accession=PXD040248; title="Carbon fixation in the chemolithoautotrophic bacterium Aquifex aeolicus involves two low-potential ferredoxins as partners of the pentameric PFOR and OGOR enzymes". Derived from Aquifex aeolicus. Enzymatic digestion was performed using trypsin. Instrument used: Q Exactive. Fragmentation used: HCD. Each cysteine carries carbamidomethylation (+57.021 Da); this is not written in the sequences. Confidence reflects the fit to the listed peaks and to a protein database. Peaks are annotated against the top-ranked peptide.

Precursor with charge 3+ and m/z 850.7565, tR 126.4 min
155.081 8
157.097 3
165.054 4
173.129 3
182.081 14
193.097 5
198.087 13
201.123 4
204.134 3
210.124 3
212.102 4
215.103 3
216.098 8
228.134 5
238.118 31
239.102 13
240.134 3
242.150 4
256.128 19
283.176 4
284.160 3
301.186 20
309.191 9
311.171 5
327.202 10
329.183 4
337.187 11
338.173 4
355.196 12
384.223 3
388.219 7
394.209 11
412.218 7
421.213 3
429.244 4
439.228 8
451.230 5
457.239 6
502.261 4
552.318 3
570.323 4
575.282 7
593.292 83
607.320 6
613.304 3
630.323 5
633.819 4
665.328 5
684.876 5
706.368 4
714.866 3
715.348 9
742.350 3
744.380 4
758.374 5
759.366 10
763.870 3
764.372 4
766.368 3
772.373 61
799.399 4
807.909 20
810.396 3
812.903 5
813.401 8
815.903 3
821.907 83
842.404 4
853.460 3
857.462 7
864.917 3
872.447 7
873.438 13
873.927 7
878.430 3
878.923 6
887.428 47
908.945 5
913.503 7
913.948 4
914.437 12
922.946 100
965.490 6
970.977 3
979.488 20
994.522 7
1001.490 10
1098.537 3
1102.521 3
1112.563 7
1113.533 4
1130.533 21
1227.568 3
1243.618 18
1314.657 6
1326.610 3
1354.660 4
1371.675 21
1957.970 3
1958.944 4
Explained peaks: 182.08 (y1), 239.10 (y2), 338.17 (y3), 593.29 (y6), 215.10 (b2), 451.23 (b4), 607.32 (b6), 744.38 (b7), 857.46 (b8), 994.52 (b9), 633.82 (b12++), 715.35 (b13++), 772.37 (b14++), 821.91 (b15++), 887.43 (b16++), 922.95 (b17++), 1957.97 (b18), 979.49 (b18++), 575.28 (y6-H2O), 812.90 (b15-H2O++), 813.40 (b15-NH3++), 878.43 (b16-H2O++), 878.92 (b16-NH3++), 913.95 (b17-H2O++), 914.44 (b17-NH3++), 970.98 (b18-NH3++), 1098.54 (b21-NH3++), 155.08 (internal PG), 157.10 (internal GV), 173.13 (internal TV-CO), 198.09 (internal TN-H2O), 201.12 (internal TV), 216.10 (internal TN), 238.12 (internal PGT-H2O), 256.13 (internal PGT), 355.20 (internal PGTV), 412.22 (internal PGTVG)
Proposed sequence: DVVHGVHIHGTNYNVMAIPGTVGY - almost certain
Chemical formula: C114H172N32O33S | Intensity explained: 62% | Bond coverage: 16 of 23 | Protein match: Cytochrome c oxidase subunit II (coxB2, O67936) | Location: 29-52 | Species: Aquifex aeolicus | Precursor neutral mass: 2549.248 Da